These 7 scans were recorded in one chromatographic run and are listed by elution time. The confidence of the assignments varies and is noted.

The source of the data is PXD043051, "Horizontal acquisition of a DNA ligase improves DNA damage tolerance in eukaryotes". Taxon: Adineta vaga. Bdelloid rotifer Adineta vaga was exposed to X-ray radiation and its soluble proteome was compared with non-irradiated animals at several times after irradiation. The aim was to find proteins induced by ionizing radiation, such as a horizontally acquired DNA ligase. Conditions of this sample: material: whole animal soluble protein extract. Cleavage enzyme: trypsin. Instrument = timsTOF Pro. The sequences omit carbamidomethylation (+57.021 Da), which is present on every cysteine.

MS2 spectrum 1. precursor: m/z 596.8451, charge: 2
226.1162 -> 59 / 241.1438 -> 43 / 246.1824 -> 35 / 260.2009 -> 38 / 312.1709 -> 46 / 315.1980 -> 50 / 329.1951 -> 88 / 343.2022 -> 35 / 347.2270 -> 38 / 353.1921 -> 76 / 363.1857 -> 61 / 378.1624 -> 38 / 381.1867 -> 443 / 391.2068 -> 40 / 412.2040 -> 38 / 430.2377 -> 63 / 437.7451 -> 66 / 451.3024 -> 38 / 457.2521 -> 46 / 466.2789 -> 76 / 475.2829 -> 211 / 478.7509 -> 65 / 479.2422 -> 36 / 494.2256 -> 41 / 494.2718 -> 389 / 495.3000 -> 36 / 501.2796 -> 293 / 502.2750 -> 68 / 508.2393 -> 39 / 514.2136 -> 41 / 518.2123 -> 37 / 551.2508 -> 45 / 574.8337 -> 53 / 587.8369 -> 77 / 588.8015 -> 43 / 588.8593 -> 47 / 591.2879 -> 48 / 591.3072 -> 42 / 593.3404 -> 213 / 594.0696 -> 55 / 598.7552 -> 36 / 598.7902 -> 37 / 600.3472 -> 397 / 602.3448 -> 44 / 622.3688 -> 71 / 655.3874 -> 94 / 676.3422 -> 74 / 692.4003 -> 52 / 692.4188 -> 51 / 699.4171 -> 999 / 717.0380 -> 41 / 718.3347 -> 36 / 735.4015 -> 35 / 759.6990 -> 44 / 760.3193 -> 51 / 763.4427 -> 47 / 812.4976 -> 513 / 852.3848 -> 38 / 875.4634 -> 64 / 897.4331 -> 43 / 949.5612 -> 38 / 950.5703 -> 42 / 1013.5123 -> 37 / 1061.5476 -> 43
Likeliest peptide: SGVHIVVATPGR
Estimated probability: 99%
Theoretical neutral mass: 1191.6724 Da
Explained intensity: 66%
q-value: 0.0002
Neutral mass: 1191.676 Da
Peak labels: b3-H2O = 226.1162; y3-NH3 = 312.1709; y3 = 329.1951; a4 = 353.1921; b4 = 381.1867; y4 = 430.2377; y9-H2O²⁺ = 466.2789; y9²⁺ = 475.2829; b5 = 494.2718; y5 = 501.2796; parent-H2O²⁺ = 587.8369; b6 = 593.3404; y6 = 600.3472; b7 = 692.4003; y7 = 699.4171; b8 = 763.4427; y8 = 812.4976; y9 = 949.5612; y9+i = 950.5703

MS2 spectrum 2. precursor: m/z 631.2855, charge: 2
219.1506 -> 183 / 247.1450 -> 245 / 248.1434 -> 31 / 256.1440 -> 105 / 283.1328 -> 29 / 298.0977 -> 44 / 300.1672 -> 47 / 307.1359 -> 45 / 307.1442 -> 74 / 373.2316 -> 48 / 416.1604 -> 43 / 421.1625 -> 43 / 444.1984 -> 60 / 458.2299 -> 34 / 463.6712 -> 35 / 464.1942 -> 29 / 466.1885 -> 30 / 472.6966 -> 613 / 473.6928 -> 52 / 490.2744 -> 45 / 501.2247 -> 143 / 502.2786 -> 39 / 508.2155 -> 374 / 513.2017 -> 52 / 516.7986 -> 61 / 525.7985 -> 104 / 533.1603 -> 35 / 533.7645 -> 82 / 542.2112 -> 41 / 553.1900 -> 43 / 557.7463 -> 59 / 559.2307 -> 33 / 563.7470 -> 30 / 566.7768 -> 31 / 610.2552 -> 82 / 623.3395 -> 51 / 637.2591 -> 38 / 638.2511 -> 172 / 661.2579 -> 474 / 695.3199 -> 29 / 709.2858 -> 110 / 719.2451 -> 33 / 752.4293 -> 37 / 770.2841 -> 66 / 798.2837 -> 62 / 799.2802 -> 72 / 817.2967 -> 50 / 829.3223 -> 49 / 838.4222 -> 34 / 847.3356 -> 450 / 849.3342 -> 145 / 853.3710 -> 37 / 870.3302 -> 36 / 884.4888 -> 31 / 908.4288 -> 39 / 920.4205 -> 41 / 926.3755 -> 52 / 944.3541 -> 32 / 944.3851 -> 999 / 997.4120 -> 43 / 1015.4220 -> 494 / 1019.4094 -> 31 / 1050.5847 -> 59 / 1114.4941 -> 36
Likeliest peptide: FVAPWCGHCK
Estimated probability: 99%
Theoretical neutral mass: 1260.5532 Da
Explained intensity: 66%
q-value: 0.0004
Neutral mass: 1260.556 Da
Peak labels: a2 = 219.1506; b2 = 247.1450; int HC = 298.0977; b3-H2O = 300.1672; y2 = 307.1442; y3 = 444.1984; y7²⁺ = 472.6966; y4 = 501.2247; y8²⁺ = 508.2155; y9²⁺ = 557.7463; int PWCGH = 638.2511; y5 = 661.2579; int PWCGHC = 798.2837; y6 = 847.3356; y7 = 944.3851; y8 = 1015.4220; y9 = 1114.4941

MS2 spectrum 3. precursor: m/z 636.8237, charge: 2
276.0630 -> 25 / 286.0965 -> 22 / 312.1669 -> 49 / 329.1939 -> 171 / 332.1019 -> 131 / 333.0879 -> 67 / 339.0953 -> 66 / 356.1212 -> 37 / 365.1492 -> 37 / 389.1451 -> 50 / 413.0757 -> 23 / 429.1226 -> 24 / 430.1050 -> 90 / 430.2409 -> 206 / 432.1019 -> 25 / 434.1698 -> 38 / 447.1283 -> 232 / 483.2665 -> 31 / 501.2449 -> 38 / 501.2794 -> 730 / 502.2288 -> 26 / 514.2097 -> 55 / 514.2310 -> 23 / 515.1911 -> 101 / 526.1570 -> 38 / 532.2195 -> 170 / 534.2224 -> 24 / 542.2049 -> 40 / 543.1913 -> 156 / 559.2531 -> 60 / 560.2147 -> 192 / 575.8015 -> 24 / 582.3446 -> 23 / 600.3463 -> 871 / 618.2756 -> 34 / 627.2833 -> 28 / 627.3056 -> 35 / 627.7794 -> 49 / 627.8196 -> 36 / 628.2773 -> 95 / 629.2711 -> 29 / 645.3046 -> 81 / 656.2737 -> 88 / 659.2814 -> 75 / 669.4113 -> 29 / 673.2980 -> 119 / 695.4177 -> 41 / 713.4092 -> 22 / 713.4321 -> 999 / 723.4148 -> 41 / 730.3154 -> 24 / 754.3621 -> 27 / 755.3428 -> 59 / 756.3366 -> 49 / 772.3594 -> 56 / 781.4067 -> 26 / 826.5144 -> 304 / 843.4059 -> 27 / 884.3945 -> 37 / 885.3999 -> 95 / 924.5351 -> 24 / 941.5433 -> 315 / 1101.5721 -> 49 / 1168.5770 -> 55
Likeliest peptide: NGCDILVATPGR
Estimated probability: 50%
Alternative assignments: NGCDIIVATPGR 50%
Neutral mass: 1271.633 Da
Peak labels for the leading candidate: int CD = 276.0630; y3-NH3 = 312.1669; y3 = 329.1939; b3 = 332.1019; int GCD = 333.0879; b4-H2O = 429.1226; b4-NH3 = 430.1050; y4 = 430.2409; b4 = 447.1283; y5-H2O = 483.2665; y5 = 501.2794; a5 = 532.2195; b5-H2O = 542.2049; b5-NH3 = 543.1913; b5 = 560.2147; y6 = 600.3463; parent-H2O²⁺ = 627.8196; a6 = 645.3046; b6-NH3 = 656.2737; b6 = 673.2980; y7-H2O = 695.4177; y7 = 713.4321; b7-H2O = 754.3621; b7-NH3 = 755.3428; b7 = 772.3594; y8 = 826.5144; b8 = 843.4059; y9 = 941.5433; y10 = 1101.5721

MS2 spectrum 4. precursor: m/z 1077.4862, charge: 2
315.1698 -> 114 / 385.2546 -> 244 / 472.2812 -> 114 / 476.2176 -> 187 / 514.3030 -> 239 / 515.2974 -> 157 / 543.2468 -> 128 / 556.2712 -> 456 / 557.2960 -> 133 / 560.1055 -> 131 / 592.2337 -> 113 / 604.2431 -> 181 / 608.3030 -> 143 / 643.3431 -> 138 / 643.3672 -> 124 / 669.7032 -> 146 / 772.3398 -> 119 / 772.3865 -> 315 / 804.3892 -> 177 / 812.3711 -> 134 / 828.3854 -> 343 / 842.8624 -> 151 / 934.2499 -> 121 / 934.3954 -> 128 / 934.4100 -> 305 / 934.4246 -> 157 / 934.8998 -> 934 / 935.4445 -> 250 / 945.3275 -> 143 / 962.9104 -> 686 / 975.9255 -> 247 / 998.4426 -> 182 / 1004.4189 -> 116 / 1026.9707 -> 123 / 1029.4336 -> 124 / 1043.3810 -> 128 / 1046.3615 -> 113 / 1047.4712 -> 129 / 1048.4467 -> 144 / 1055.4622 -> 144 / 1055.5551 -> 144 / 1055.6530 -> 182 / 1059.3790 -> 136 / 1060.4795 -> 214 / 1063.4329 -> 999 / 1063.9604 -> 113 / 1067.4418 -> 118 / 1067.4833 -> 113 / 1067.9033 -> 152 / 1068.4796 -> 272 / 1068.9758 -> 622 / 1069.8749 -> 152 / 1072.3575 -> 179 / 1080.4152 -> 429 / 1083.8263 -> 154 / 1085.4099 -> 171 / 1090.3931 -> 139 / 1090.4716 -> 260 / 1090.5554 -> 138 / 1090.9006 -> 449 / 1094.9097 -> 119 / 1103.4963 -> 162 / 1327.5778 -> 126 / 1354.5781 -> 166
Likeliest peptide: TKGPGDASNFDEYEEEPLR
Estimated probability: 99%
Theoretical neutral mass: 2152.9549 Da
Explained intensity: 30%
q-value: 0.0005
Neutral mass: 2152.958 Da
Peak labels: y3 = 385.2546; y4 = 514.3030; b6 = 556.2712; y5 = 643.3431; y6 = 772.3865; b9 = 828.3854; y16²⁺ = 934.3954; y7 = 935.4445; y17²⁺ = 962.9104; y18²⁺ = 1026.9707; y8-NH3 = 1047.4712; parent-H2O²⁺ = 1068.4796; parent-NH3²⁺ = 1068.9758; b11 = 1090.4716

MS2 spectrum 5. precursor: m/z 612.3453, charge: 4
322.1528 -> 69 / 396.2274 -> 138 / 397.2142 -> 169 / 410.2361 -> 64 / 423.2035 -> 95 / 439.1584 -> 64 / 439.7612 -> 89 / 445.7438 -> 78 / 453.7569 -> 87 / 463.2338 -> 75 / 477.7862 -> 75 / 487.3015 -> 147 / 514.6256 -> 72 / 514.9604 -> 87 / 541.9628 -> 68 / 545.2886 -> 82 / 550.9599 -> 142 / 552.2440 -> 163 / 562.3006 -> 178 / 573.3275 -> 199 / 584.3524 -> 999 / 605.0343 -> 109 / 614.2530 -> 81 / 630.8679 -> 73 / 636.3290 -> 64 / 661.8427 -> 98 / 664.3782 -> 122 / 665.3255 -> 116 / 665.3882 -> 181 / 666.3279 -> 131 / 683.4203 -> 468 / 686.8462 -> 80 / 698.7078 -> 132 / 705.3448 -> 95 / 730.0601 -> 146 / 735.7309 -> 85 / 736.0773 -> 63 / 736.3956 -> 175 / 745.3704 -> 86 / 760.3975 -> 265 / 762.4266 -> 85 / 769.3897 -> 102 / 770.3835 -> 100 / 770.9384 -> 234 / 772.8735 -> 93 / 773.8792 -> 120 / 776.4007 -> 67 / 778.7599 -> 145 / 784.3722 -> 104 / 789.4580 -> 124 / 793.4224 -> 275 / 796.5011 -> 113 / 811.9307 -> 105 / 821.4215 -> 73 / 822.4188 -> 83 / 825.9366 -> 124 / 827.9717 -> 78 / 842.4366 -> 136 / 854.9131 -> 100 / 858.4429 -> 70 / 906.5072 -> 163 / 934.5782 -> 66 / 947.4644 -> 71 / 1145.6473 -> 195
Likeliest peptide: IKLDGHELPNALPDHLVPPSKR
Estimated probability: 90%
Theoretical neutral mass: 2445.3492 Da
Explained intensity: 50%
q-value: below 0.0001
Neutral mass: 2445.352 Da
Peak labels: int LPNA = 396.2274; b7²⁺ = 397.2142; int DGHE = 439.1584; b8²⁺ = 453.7569; int LPDH = 463.2338; y4 = 487.3015; b15³⁺ = 550.9599; int PDHLV = 562.3006; y10²⁺ = 573.3275; y5 = 584.3524; b6 = 664.3782; y12²⁺ = 665.3882; y6 = 683.4203; y20³⁺ = 735.7309; y14-NH3²⁺ = 762.4266; y14²⁺ = 770.9384; b7-NH3 = 776.4007; b7 = 793.4224; y7 = 796.5011; b15²⁺ = 825.9366; b8 = 906.5072; y10 = 1145.6473

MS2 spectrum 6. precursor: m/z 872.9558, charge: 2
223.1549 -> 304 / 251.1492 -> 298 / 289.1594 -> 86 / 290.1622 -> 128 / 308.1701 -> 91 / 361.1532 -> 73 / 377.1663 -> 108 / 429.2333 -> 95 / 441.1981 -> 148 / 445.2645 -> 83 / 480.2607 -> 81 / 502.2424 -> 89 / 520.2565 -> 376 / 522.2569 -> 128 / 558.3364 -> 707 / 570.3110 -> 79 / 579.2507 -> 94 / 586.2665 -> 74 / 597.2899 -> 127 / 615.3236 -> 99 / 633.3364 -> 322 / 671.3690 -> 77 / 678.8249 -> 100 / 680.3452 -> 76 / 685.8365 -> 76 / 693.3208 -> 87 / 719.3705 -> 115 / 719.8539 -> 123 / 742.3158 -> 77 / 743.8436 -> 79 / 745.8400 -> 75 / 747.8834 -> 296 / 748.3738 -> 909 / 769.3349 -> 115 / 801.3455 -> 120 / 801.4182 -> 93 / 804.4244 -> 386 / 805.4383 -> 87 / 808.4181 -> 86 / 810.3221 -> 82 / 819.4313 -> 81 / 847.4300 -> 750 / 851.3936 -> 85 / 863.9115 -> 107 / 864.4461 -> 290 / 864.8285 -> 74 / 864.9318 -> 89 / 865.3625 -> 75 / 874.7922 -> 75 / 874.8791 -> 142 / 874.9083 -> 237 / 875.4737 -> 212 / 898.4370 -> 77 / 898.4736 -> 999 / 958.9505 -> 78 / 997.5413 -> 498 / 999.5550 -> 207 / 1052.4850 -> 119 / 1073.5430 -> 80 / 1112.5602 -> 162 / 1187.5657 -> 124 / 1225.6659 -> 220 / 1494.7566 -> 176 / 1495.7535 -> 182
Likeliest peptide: HIGPDIDVPAGDIGVGGR
Estimated probability: 99%
Theoretical neutral mass: 1743.8904 Da
Explained intensity: 67%
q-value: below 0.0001
Neutral mass: 1743.897 Da
Peak labels: a2 = 223.1549; b2 = 251.1492; y3 = 289.1594; b3-H2O = 290.1622; b3 = 308.1701; int PDID = 441.1981; b5-H2O = 502.2424; b5 = 520.2565; y6 = 558.3364; b6-H2O = 615.3236; b6 = 633.3364; y15²⁺ = 719.3705; y16²⁺ = 747.8834; b7 = 748.3738; y9 = 801.4182; y17²⁺ = 804.4244; a8 = 819.4313; b8 = 847.4300; parent-NH3²⁺ = 864.4461; y10 = 898.4736; y11 = 997.5413; y12 = 1112.5602; b12 = 1187.5657; y13 = 1225.6659; y16 = 1494.7566; b16-H2O = 1495.7535

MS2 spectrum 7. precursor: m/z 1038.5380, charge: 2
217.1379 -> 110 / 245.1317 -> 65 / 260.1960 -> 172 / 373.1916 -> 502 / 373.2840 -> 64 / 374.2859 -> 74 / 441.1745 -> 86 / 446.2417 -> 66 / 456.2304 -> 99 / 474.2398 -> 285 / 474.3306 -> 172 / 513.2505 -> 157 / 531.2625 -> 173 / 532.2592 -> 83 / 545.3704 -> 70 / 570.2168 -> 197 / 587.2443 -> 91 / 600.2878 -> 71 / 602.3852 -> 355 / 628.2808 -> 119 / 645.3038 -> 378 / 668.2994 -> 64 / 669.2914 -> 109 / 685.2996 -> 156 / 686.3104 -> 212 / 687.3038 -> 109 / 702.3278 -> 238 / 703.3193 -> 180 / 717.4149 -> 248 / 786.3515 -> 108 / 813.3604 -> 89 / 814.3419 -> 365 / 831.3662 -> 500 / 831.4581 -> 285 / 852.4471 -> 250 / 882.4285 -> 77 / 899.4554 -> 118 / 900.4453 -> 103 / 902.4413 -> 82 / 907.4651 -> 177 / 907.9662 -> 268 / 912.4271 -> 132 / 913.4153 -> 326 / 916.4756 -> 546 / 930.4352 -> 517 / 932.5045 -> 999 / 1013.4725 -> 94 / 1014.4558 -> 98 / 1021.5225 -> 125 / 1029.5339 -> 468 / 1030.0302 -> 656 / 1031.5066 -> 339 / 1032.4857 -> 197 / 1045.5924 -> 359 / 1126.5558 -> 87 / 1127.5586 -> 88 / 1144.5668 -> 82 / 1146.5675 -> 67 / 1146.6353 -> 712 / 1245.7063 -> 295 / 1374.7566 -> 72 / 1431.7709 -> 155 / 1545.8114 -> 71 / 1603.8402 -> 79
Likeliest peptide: MIQTGNGEVTITNDGATILK
Estimated probability: 99%
Theoretical neutral mass: 2075.0569 Da
Explained intensity: 82%
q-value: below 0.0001
Neutral mass: 2075.061 Da
Peak labels: a2 = 217.1379; b2 = 245.1317; y2 = 260.1960; b3 = 373.1916; y3 = 373.2840; a4 = 446.2417; b4-H2O = 456.2304; b4 = 474.2398; y4 = 474.3306; b5-H2O = 513.2505; b5 = 531.2625; y5 = 545.3704; y6 = 602.3852; b6-NH3 = 628.2808; b6 = 645.3038; b7-NH3 = 685.2996; b7 = 702.3278; y7 = 717.4149; b8-H2O = 813.3604; b8-NH3 = 814.3419; b8 = 831.3662; y8 = 831.4581; y17²⁺ = 852.4471; a9 = 902.4413; y18-H2O²⁺ = 907.4651; y18-NH3²⁺ = 907.9662; b9-H2O = 912.4271; b9-NH3 = 913.4153; y18²⁺ = 916.4756; b9 = 930.4352; y9 = 932.5045; b10-H2O = 1013.4725; b10-NH3 = 1014.4558; parent-H2O²⁺ = 1029.5339; parent-NH3²⁺ = 1030.0302; y10 = 1045.5924; b11-H2O = 1126.5558; b11-H2O+i = 1127.5586; b11 = 1144.5668; y11 = 1146.6353; y12 = 1245.7063; y13 = 1374.7566; y14 = 1431.7709; y15 = 1545.8114